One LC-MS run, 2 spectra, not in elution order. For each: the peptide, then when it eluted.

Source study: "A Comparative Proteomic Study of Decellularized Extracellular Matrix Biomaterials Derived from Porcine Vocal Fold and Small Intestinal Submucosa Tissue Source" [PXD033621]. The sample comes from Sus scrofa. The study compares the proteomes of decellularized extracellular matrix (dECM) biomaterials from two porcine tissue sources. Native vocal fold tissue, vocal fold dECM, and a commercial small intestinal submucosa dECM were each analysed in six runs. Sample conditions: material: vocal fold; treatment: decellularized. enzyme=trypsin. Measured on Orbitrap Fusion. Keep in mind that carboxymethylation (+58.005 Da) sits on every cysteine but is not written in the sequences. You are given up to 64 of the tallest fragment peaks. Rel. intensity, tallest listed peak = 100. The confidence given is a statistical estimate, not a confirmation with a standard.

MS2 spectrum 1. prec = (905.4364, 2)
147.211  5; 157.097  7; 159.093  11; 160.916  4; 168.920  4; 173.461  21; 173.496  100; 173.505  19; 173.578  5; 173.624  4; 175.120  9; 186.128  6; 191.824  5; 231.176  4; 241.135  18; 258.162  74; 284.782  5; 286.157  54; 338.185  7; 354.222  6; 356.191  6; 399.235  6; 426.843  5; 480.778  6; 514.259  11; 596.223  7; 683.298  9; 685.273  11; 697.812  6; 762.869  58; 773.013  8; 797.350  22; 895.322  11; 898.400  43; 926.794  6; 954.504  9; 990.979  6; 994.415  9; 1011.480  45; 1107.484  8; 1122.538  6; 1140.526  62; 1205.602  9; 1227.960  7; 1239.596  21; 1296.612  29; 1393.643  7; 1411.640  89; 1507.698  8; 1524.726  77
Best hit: WVLN[Deamidated]GVELTNSEEYR (prob. 0.99)
Ion assignments:
147.211  5 "unknown"; 157.097  7 "int(GV)"; 159.093  11 "immonium W"; 160.916  4 "unknown"; 168.920  4 "unknown"; 173.461  21 "unknown"; 173.496  100 "unknown"; 173.505  19 "unknown"; 173.578  5 "unknown"; 173.624  4 "unknown"; 175.120  9 "y1"; 186.128  6 "unknown"; 191.824  5 "unknown"; 231.176  4 "unknown"; 241.135  18 "unknown"; 258.162  74 "a2"; 284.782  5 "unknown"; 286.157  54 "b2"; 338.185  7 "y2"; 354.222  6 "unknown"; 356.191  6 "unknown"; 399.235  6 "b3"; 426.843  5 "unknown"; 480.778  6 "unknown"; 514.259  11 "unknown"; 596.223  7 "unknown"; 683.298  9 "y5"; 685.273  11 "unknown"; 697.812  6 "y12-17(2+)"; 762.869  58 "y13(2+)"; 773.013  8 "unknown"; 797.350  22 "y6"; 895.322  11 "unknown"; 898.400  43 "y7"; 926.794  6 "unknown"; 954.504  9 "unknown"; 990.979  6 "unknown"; 994.415  9 "unknown"; 1011.480  45 "y8"; 1107.484  8 "unknown"; 1122.538  6 "unknown"; 1140.526  62 "y9"; 1205.602  9 "unknown"; 1227.960  7 "unknown"; 1239.596  21 "y10"; 1296.612  29 "y11"; 1393.643  7 "y12-18"; 1411.640  89 "y12"; 1507.698  8 "y13-17"; 1524.726  77 "y13"
Recorded at 91.0 min

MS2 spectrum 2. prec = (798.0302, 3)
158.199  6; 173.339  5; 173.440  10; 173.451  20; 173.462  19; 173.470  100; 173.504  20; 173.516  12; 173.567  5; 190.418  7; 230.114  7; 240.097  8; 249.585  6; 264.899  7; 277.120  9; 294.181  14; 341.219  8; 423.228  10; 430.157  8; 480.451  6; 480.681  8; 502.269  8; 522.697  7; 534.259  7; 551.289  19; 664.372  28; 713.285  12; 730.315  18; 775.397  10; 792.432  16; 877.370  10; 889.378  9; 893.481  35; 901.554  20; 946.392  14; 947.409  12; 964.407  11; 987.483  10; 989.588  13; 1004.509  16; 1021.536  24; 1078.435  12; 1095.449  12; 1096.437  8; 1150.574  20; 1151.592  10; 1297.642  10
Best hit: ADGAN[Deamidated]SNVFSMFEQTQIQEFK (prob. 0.85); ADGANSN[Deamidated]VFSMFEQTQIQEFK (prob. 0.05)
Ion assignments (top candidate):
158.199  6 "unknown"; 173.339  5 "unknown"; 173.440  10 "unknown"; 173.451  20 "unknown"; 173.462  19 "unknown"; 173.470  100 "unknown"; 173.504  20 "unknown"; 173.516  12 "unknown"; 173.567  5 "unknown"; 190.418  7 "unknown"; 230.114  7 "int(QT)"; 240.097  8 "unknown"; 249.585  6 "unknown"; 264.899  7 "unknown"; 277.120  9 "int(FE)"; 294.181  14 "y2"; 341.219  8 "unknown"; 423.228  10 "y3"; 430.157  8 "b5"; 480.451  6 "unknown"; 480.681  8 "unknown"; 502.269  8 "y8-18(2+)"; 522.697  7 "unknown"; 534.259  7 "y4-17"; 551.289  19 "y4"; 664.372  28 "y5"; 713.285  12 "b8-17"; 730.315  18 "b8"; 775.397  10 "y6-17"; 792.432  16 "y6"; 877.370  10 "b9"; 889.378  9 "unknown"; 893.481  35 "y7"; 901.554  20 "unknown"; 946.392  14 "b10-18"; 947.409  12 "unknown"; 964.407  11 "b10"; 987.483  10 "unknown"; 989.588  13 "unknown"; 1004.509  16 "y8-17"; 1021.536  24 "y8"; 1078.435  12 "b11-17"; 1095.449  12 "b11"; 1096.437  8 "unknown"; 1150.574  20 "y9"; 1151.592  10 "unknown"; 1297.642  10 "y10"
Recorded at 125.6 min